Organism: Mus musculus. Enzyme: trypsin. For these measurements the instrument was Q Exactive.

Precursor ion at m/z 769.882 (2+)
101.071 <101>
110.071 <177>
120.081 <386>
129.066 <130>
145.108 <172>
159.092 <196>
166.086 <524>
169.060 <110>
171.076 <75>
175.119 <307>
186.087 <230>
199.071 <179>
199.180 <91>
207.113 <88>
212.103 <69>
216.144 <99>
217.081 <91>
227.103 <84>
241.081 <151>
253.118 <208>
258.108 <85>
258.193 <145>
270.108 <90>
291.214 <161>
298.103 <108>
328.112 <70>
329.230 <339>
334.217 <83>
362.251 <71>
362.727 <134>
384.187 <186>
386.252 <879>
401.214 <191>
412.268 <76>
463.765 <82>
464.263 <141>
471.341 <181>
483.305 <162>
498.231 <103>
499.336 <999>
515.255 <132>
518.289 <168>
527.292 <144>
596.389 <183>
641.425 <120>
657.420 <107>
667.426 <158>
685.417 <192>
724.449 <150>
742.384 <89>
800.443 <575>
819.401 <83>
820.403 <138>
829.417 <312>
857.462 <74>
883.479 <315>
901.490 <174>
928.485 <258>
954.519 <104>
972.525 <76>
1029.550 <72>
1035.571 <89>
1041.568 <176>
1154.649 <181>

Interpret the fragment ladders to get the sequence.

From precursor m/z 769.882 and charge 2+, the neutral mass comes to 1537.749 Da.

b ions in order from the N-terminus, measured from a proton (1.007):
b1 258.193: +257.186 = L/I with the terminal +144.10
b2 386.252: +128.059 = Q
b3 499.336: +113.084 = L/I
b4 685.417: +186.081 = W
b5 800.443: +115.026 = D
b6 901.490: +101.047 = T
b7 972.525: +71.035 = A
b8 1029.550: +57.025 = G
Gap from the last b ion to MH+ - H2O: 491.20 = a gap (residues unknown)

Reading, N- to C-terminus: [iTRAQ4plex]-LQLWDTAG(491.20 Da) (unresolved stretches are given as masses). Mass does not tell L from I, so L stands for either.

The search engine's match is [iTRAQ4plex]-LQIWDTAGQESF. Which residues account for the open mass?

491.20 = QESF (calculated 491.202)
Total: 1537.753 Da calculated, 1537.749 Da from the precursor.

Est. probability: 0.99
Explained peaks:
101.071,Imm-Q
120.081,Imm-F
129.066,internal AG
145.108,cleaved tag
159.092,Imm-W
166.086,y1
186.087,internal GQ
199.071,internal DT-18
217.081,internal DT
253.118,y2
258.108,internal QE
258.193,b1
386.252,b2
471.341,a3
499.336,b3
657.420,a4
685.417,b4
800.443,b5
883.479,b6-18
901.490,b6
954.519,b7-18
972.525,b7
1029.550,b8